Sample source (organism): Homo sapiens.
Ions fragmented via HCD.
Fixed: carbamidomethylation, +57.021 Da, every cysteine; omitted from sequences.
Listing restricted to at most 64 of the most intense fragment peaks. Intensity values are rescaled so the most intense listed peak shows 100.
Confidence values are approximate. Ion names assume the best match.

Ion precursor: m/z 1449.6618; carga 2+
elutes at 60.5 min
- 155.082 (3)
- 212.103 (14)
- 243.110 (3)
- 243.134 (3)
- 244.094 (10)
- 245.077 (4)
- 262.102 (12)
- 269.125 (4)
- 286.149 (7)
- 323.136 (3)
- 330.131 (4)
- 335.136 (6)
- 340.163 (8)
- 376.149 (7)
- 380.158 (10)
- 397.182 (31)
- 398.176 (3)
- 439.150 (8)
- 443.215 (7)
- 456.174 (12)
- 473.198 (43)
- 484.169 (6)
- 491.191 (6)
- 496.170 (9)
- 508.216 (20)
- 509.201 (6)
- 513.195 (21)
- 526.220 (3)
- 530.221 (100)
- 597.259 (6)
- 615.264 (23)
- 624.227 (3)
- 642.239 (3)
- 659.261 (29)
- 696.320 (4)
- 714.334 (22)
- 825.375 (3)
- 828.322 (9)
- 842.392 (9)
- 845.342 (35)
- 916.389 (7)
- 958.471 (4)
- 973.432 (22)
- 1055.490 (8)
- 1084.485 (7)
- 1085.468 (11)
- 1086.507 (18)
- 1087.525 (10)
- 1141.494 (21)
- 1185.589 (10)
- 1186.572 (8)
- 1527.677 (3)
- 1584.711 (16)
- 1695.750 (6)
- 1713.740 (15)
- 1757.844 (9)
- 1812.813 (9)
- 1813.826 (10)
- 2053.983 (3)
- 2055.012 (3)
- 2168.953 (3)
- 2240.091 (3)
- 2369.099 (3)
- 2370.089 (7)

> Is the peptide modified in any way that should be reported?
The answer is no.

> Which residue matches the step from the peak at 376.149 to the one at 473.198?
A gap of 97.049 fits proline (P), residue mass 97.053.

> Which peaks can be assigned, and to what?
262.102 y2, 376.149 y3, 473.198 y4, 530.221 y5, 659.261 y6, 845.342 y7, 916.389 y8, 1084.485 y10, 1141.494 y11, 1527.677 y14, 1584.711 y15, 1713.740 y16, 1812.813 y17, 615.264 b6, 714.334 b7, 842.392 b8, 973.432 b9, 1086.507 b10, 1185.589 b11, 1757.844 b16, 2053.983 b20, 2240.091 b21, 2369.099 b22, 244.094 y2-H2O, 245.077 y2-NH3, 456.174 y4-NH3, 513.195 y5-NH3, 642.239 y6-NH3, 828.322 y7-NH3, 1695.750 y16-H2O, 526.220 b5-H2O, 597.259 b6-H2O, 696.320 b7-H2O, 825.375 b8-NH3, 155.082 int. GP, 212.103 int. PN, 243.110 int. NQ, 243.134 int. LE, 269.125 int. GPN, 330.131 int. EEA, 340.163 int. PNQ, 397.182 int. GPNQ, 443.215 int. LEEA, 1813.826 y17 M+1, 2370.089 b22 M+1

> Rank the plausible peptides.
GDLEEAVQMLVEGKEEGPAAWEGPNQD
Probability: 0.99